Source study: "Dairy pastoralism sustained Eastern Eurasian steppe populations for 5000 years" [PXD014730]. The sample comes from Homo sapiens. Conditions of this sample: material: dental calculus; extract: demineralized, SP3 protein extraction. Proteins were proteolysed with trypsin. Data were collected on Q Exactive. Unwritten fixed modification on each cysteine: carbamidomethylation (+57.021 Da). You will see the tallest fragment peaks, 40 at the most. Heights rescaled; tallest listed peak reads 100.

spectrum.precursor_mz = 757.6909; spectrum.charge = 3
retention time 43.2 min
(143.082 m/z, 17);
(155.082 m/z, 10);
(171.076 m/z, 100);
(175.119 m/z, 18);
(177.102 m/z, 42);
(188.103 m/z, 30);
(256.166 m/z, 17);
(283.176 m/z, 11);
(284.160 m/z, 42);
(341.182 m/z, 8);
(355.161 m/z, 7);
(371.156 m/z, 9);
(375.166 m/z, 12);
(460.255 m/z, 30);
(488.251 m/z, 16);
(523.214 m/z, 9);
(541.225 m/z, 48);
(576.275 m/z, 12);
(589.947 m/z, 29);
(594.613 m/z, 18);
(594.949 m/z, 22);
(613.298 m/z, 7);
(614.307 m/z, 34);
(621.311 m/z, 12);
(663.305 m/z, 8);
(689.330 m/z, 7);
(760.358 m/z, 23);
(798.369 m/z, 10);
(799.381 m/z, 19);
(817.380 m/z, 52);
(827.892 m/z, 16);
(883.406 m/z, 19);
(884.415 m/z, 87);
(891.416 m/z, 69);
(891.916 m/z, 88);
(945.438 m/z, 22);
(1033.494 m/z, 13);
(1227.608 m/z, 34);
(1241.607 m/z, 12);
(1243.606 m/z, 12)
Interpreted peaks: no assignments
Proposed peptides: none found
Observed mass: 2270.051 Da